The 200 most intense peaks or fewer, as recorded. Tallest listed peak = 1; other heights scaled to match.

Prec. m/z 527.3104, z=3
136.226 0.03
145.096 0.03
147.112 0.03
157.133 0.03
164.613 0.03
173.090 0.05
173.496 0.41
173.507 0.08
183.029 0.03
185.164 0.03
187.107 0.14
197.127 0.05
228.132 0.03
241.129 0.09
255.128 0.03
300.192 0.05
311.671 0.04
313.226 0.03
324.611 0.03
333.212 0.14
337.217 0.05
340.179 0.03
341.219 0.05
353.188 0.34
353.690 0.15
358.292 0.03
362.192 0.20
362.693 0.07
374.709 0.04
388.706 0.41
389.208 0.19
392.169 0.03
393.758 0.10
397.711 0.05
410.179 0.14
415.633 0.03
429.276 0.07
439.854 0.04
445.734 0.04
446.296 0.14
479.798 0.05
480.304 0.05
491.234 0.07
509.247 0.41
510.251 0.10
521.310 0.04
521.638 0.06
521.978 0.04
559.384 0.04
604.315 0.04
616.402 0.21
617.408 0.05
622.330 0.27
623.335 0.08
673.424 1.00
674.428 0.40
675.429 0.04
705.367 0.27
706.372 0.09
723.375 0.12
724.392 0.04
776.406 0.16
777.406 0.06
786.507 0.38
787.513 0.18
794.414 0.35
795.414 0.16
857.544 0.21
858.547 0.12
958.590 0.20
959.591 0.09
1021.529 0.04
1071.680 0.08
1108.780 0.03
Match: HGNTVLTALGGILK[Carboxymethyl]K (more likely than not) / HGNTVLTALGGILKK[Carboxymethyl] (less likely)
Observed mass: 1578.909 Da
Fragment ions, assuming the first: internal TA-CO = 145.096 | y1 = 147.112 | internal TA = 173.090 | internal LGG = 228.132 | b5++ = 255.128 | y5-NH3++ = 300.192 | b6++ = 311.671 | y2 = 333.212 | y6++ = 337.217 | internal LGGI = 341.219 | b7-H2O++ = 353.188 | b7-H2O++ isotope = 353.690 | b7++ = 362.192 | b7++ isotope = 362.693 | b8-H2O++ = 388.706 | b8-H2O++ isotope = 389.208 | b4-H2O = 392.169 | y7++ = 393.758 | b8++ = 397.711 | b4 = 410.179 | y8++ = 429.276 | y3 = 446.296 | y9++ = 479.798 | y9++ isotope = 480.304 | b5-H2O = 491.234 | b5 = 509.247 | b5 isotope = 510.251 | p-H2O+++ = 521.310 | p-NH3+++ = 521.638 | p-NH3+++ isotope = 521.978 | y4 = 559.384 | b6-H2O = 604.315 | y5 = 616.402 | y5 isotope = 617.408 | b6 = 622.330 | b6 isotope = 623.335 | y6 = 673.424 | y6 isotope = 674.428 | y6 2nd isotope = 675.429 | b7-H2O = 705.367 | b7-H2O isotope = 706.372 | b7 = 723.375 | b8-H2O = 776.406 | b8-H2O isotope = 777.406 | y7 = 786.507 | y7 isotope = 787.513 | b8 = 794.414 | b8 isotope = 795.414 | y8 = 857.544 | y8 isotope = 858.547 | y9 = 958.590 | y9 isotope = 959.591 | y10 = 1071.680

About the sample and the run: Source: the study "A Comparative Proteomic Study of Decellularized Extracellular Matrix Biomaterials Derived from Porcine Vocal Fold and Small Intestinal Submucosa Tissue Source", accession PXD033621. Organism of origin: Sus scrofa. The digesting enzyme was trypsin. Instrument of acquisition: Orbitrap Fusion.